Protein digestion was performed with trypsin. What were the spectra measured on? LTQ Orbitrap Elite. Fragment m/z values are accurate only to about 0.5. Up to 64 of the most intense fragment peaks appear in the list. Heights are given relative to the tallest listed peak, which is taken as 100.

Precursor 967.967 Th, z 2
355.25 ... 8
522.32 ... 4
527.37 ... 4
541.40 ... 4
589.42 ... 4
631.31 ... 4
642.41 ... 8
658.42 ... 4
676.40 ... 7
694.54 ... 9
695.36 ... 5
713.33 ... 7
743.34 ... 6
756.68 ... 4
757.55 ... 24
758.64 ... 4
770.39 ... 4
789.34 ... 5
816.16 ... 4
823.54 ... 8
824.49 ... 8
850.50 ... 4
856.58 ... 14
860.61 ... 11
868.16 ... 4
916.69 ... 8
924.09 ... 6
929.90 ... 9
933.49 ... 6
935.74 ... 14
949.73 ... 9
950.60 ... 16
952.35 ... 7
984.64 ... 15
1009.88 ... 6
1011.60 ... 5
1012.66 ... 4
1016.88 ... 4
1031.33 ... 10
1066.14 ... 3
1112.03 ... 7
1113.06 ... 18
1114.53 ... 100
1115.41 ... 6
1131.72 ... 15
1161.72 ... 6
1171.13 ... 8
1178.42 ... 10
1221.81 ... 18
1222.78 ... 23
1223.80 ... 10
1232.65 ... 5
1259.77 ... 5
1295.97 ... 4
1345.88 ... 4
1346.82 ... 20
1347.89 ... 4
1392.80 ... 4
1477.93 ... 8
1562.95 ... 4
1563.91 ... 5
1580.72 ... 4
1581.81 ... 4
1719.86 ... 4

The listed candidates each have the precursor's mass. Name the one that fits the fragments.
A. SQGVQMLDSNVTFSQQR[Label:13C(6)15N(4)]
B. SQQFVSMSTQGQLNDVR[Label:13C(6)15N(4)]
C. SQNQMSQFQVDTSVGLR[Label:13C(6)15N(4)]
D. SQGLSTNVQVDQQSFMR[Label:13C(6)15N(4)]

Choice C (SQNQMSQFQVDTSVGLR[Label:13C(6)15N(4)]). Tally of matched b and y ions: 5 for A, 4 for B, 17 for C and 3 for D.

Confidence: high, 99%
Peaks accounted for:
m/z 355.25: y3
m/z 541.40: y5
m/z 642.41: y6
m/z 757.55: y7
m/z 856.58: y8
m/z 984.64: y9
m/z 1131.72: y10
m/z 1259.77: y11
m/z 1346.82: y12
m/z 1477.93: y13
m/z 1719.86: y15
m/z 860.61: y15(2+)
m/z 589.42: b5
m/z 676.40: b6
m/z 1580.72: b14
m/z 1114.53: y10-NH3
m/z 658.42: b6-H2O
m/z 933.49: b8-H2O
m/z 1161.72: b10-NH3
m/z 1563.91: b14-NH3
m/z 758.64: y7+i
m/z 1115.41: y10-NH3+i
m/z 1347.89: y12+i
m/z 1581.81: b14+i